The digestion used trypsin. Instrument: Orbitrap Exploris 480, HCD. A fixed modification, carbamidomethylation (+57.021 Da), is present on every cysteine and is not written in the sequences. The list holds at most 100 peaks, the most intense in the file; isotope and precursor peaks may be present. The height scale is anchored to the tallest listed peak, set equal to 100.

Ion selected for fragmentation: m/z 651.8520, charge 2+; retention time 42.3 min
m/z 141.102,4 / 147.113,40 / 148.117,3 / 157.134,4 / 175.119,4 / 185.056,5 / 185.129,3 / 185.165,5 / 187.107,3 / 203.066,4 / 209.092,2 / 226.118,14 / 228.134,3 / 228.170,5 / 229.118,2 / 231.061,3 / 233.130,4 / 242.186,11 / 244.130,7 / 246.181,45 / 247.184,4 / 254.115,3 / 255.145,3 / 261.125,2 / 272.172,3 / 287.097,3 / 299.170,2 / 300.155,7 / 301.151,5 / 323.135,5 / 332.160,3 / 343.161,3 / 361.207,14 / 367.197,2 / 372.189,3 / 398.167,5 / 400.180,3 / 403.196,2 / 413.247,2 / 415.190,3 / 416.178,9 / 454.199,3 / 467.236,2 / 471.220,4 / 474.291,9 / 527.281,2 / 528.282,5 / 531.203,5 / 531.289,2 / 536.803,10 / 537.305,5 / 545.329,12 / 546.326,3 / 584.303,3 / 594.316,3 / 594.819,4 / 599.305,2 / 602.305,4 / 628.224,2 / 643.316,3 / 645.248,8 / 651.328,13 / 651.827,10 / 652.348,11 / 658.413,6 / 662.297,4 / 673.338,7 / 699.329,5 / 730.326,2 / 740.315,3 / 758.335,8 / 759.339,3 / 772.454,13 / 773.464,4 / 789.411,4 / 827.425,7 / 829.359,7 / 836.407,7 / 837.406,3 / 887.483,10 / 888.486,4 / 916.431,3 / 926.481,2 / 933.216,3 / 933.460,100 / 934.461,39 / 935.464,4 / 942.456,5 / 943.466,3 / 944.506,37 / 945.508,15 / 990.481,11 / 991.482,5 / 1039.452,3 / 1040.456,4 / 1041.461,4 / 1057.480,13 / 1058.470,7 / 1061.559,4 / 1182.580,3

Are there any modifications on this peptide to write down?
No, none.

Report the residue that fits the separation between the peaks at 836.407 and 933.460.
Observed 97.053, residue mass 97.053, matched to proline (P).

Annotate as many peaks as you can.
175.119 y1, 272.172 y2, 602.305 y5, 673.338 y6, 836.407 y7, 933.460 y8, 467.236 y8++, 1061.559 y9, 531.289 y9++, 255.145 y2-NH3, 916.431 y8-NH3, 332.160 internal PYA, 403.196 internal PYAA, 662.297 internal PYAAMQ, 837.406 y7 isotope, 934.461 y8 isotope, 935.464 y8 2nd isotope

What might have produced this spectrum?
* GALKPYAAMQPR, probability 99%

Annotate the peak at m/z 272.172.
The annotation at m/z 272.172 is y2, which stands for the last 2 residues (PR), charge 1+.